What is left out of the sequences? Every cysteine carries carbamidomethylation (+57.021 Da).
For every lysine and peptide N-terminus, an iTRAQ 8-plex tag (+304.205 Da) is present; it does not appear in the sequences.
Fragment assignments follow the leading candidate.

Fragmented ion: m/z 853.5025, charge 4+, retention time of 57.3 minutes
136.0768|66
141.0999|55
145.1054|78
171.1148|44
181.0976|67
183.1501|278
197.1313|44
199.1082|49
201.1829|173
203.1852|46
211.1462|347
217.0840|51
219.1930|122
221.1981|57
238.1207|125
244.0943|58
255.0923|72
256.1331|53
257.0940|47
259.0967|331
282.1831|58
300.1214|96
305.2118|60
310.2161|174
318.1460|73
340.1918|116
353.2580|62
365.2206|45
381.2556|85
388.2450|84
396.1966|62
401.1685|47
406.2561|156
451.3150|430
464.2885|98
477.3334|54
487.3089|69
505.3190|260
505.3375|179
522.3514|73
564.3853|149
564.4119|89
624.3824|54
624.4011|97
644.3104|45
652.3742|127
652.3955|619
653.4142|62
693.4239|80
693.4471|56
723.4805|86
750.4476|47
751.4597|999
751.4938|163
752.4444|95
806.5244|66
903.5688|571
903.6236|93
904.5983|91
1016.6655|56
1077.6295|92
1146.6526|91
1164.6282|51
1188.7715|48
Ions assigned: 451.3150 y1 +K; 564.4119 y2 +I; 693.4471 y3 +E; 806.5244 y4 +L; 903.5688 y5 +P; 1016.6655 y6 +L; 1188.7715 y8 +AT; 406.2561 b1 +T; 505.3375 b2 +V; 652.3955 b3 +F; 751.4597 b4 +V; 1077.6295 b8; 487.3089 b2-H2O; 1146.6526 b9-H2O; 477.3334 a2; 624.4011 a3; 181.0976 internal-PT-H2O; 199.1082 internal-PT; 282.1831 internal-IAP; 305.2118 tag ion
Proposed sequence: TVFVPTGASFTSETIAPLVATLPLEIK
Posterior probability: 90%
Formula: C145[13C]14H260N34[15N]2O45; Theoretical neutral mass: 3409.9574 Da; Precursor mass error: +6.9 ppm; Share of listed intensity explained: 47%; Bond coverage: 12 of 26; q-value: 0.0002; Species: Arachis hypogaea; Precursor neutral mass: 3409.981 Da

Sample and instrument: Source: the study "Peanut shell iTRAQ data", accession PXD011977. Organism: Arachis hypogaea. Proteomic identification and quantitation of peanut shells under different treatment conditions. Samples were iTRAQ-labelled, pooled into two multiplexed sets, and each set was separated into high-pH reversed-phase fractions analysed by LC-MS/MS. Conditions of this sample: run type: fraction series; material: shell; extract: high-pH reversed-phase peptide fraction; itraq channels: mixed treatment conditions. Peptides were produced with trypsin as the protease. Data were collected on TripleTOF 5600.